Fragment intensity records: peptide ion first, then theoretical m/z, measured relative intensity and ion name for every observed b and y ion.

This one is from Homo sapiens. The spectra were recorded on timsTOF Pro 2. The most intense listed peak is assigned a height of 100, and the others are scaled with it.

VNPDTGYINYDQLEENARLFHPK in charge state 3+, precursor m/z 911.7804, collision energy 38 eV
244.166 <35> (y2), 381.224 <45> (y3), 426.198 <65> (b4), 527.246 <100> (b5)
747.331 <55> (b7), 880.442 <52> (y14++), 937.463 <70> (y15++), 994.005 <39> (y16++)
1075.537 <91> (y17++), 1104.048 <62> (y18++), 1137.521 <20> (b10), 1154.572 <44> (y19++)
1212.085 <66> (y20++), 1260.611 <84> (y21++)

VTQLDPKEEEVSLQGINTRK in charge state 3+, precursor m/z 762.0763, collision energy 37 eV
329.182 <32> (b3), 344.709 <72> (y6++), 404.262 <37> (y3), 408.738 <7> (y7++)
442.266 <32> (b4), 465.280 <38> (y8++), 508.796 <39> (y9++), 518.305 <33> (y4)
557.293 <25> (b5), 558.330 <36> (y10++), 585.288 <26> (b10++), 631.389 <35> (y5)
634.822 <43> (b11++), 654.346 <17> (b6), 678.338 <33> (b12++), 688.410 <91> (y6)
734.880 <24> (b13++), 815.942 <25> (y14++), 816.469 <94> (y7), 827.420 <28> (b15++)
864.468 <100> (y15++), 911.483 <14> (b8), 921.981 <45> (y16++), 929.553 <13> (y8)
978.523 <79> (y17++), 1016.585 <26> (y9), 1040.526 <32> (b9), 1042.553 <55> (y18++)
1069.558 <32> (b19++), 1093.077 <19> (y19++), 1115.653 <19> (y10), 1169.568 <15> (b10)
1268.637 <31> (b11), 1355.669 <22> (b12), 1373.738 <13> (y12), 1468.753 <15> (b13)
1502.781 <13> (y13)

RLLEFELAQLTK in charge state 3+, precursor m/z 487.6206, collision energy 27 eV
248.160 <49> (y2), 361.245 <44> (y3), 383.277 <57> (b3), 401.737 <39> (y7++)
489.303 <33> (y4), 512.319 <100> (b4), 560.340 <53> (y5), 659.388 <70> (b5)
673.424 <48> (y6), 788.430 <74> (b6), 802.467 <26> (y7), 901.514 <15> (b7)
949.535 <33> (y8), 972.551 <22> (b8), 1100.610 <14> (b9)

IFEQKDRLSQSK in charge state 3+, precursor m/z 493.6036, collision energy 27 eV
234.145 <12> (y2), 359.714 <23> (y6++), 390.202 <10> (b3), 449.235 <11> (y4)
481.275 <28> (y8++), 545.304 <15> (y9++), 562.320 <22> (y5), 609.826 <98> (y10++)
623.333 <18> (b10++), 683.360 <100> (y11++), 718.421 <15> (y6), 761.383 <3> (b6)
833.448 <21> (y7), 917.484 <7> (b7), 961.543 <19> (y8), 1089.601 <6> (y9)

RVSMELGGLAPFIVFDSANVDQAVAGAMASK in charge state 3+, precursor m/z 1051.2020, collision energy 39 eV
305.182 <43> (y3), 436.222 <100> (y4), 507.260 <33> (y5), 556.300 <77> (b11++)
564.281 <69> (y6), 631.314 <56> (y13++), 635.318 <81> (y7), 686.376 <80> (b13++)
710.348 <72> (y15++), 734.387 <37> (y8), 735.911 <79> (b14++), 767.862 <57> (y16++)
805.424 <32> (y9), 809.445 <21> (b15++), 866.958 <62> (b16++), 910.474 <46> (b17++)
933.482 <61> (y10), 943.503 <35> (b9), 945.993 <51> (b18++), 947.472 <53> (y19++)
1003.014 <68> (b19++), 1014.540 <78> (b10), 1048.509 <53> (y11), 1052.548 <57> (b20++)
1069.533 <40> (y21++), 1111.593 <35> (b11), 1147.578 <27> (y12), 1259.144 <66> (b24++)
1261.620 <52> (y13), 1294.662 <63> (b25++), 1332.658 <56> (y14), 1358.692 <50> (b27++)
1371.745 <42> (b13), 1470.814 <26> (b14)

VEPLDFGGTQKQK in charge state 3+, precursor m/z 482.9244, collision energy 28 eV
326.171 <62> (b3), 403.266 <48> (y3), 447.246 <100> (y8++), 504.759 <79> (y9++)
531.325 <65> (y4), 561.301 <54> (y10++), 609.828 <94> (y11++), 632.373 <42> (y5)
674.349 <63> (y12++), 689.394 <44> (y6), 746.416 <84> (y7), 893.484 <48> (y8)
1008.511 <81> (y9), 1121.595 <27> (y10)

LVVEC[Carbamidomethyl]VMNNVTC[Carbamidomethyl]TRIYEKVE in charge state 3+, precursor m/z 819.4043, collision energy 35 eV
213.160 <45> (b2), 312.228 <39> (b3), 441.271 <30> (b4), 601.301 <30> (b5)
649.824 <6> (y10++), 700.370 <55> (b6), 756.380 <26> (y12++), 813.401 <23> (y13++)
831.410 <10> (b7), 838.899 <36> (b14++), 878.921 <41> (y14++), 928.456 <29> (y15++)
945.453 <17> (b8), 1008.471 <100> (y16++), 1072.992 <55> (y17++), 1122.526 <37> (y18++)
1155.076 <27> (b19++), 1158.565 <30> (b10), 1298.641 <22> (y10), 1397.709 <12> (y11)

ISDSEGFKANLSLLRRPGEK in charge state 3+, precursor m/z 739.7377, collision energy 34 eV
532.225 <44> (b5), 677.402 <55> (y12++), 736.315 <5> (b7), 741.449 <100> (y13++)
742.432 <5> (y6), 843.494 <43> (y15++), 894.492 <48> (b16++), 908.015 <57> (y16++)
943.018 <55> (b17++), 951.531 <55> (y17++), 1009.045 <43> (y18++), 1052.561 <69> (y19++)

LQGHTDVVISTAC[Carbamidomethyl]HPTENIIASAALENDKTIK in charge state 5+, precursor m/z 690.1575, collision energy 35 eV
376.190 <67> (b7++), 436.230 <29> (b4), 480.772 <25> (y8++), 482.267 <33> (b9++)
489.340 <44> (y4), 537.278 <42> (b5), 551.809 <35> (y10++), 595.325 <33> (y11++)
604.366 <26> (y5), 630.843 <69> (y12++), 652.305 <58> (b6), 687.385 <22> (y13++)
691.840 <24> (b13++), 718.409 <25> (y6), 751.373 <100> (b7), 847.452 <75> (y7)
850.442 <54> (b8), 923.941 <31> (b17++), 960.536 <25> (y8), 963.526 <3> (b9)
964.520 <44> (y18++), 980.963 <50> (b18++), 1031.573 <42> (y9), 1037.505 <21> (b19++)
1102.610 <32> (y10), 1189.642 <29> (y11), 1260.679 <33> (y12), 1373.763 <40> (y13)

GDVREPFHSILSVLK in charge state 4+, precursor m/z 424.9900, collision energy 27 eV
513.244 <86> (b9++), 559.381 <77> (y5), 654.321 <8> (b6), 759.497 <100> (y7)
801.389 <46> (b7)

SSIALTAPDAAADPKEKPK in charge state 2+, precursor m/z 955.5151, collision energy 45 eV
288.155 <90> (b3), 359.193 <52> (b4), 472.277 <100> (b5), 573.324 <52> (b6)
644.361 <90> (b7), 726.451 <34> (y6), 856.441 <85> (b9), 912.515 <62> (y8)
983.552 <51> (y9), 998.515 <43> (b11), 1054.589 <8> (y10), 1184.579 <62> (b13)
1266.669 <55> (y12), 1337.706 <42> (y13), 1438.754 <61> (y14)